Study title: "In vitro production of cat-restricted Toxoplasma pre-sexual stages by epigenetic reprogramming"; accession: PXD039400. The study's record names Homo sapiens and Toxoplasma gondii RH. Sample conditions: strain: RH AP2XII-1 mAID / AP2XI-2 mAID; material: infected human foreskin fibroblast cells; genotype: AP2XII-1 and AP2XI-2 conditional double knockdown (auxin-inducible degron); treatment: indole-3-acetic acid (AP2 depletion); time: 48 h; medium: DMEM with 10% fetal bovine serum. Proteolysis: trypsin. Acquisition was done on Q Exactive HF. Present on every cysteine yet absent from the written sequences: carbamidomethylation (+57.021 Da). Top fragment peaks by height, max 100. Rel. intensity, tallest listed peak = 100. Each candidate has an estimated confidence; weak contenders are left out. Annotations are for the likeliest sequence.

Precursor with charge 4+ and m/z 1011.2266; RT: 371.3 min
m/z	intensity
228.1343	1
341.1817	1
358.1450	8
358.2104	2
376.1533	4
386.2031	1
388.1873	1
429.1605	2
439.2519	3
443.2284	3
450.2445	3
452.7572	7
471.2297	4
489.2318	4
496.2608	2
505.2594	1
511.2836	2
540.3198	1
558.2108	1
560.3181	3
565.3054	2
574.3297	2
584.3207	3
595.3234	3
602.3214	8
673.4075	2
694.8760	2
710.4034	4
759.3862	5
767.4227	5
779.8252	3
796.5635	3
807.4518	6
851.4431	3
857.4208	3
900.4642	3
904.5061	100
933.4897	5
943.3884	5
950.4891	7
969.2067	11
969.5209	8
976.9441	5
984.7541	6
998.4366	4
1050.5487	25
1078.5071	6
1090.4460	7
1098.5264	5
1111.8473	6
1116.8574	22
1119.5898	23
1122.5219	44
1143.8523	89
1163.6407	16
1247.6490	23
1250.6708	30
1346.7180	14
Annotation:
mz,ion
228.1343,b3
386.2031,AQVS internal
429.1605,PTDD internal
443.2284,b6
560.3181,y5
595.3234,b8-H2O
673.4075,y6
759.3862,y13-NH3^2
976.9441,y16^2
1050.5487,y9
1143.8523,y29^3
1163.6407,y10
1250.6708,y11
Best candidate: AGVSGAGLPTDDETEATM[Oxidation]KEICEEFHSIFTELAQVSR 0.90
Chemical formula: C171H269N45O64S2 | Intensity explained: 32% | Bonds covered: 9 of 36 | Precursor neutral mass: 4040.877 Da | Order taken from the database: A1-V3, S4-A6, G7-L8, P9-I21, C22-H26, F29-E31, A33-R37
Probably co-isolated: EVM[Oxidation]LLPLIDGSALNSLVQSQPPFLFQR (3+, m/z 1010.22): b3 376.1533, y3 450.2445, b5 602.3214, y6 807.4518, y7 904.5061, y9 1119.5898, y10 1247.6490, y11 1346.7180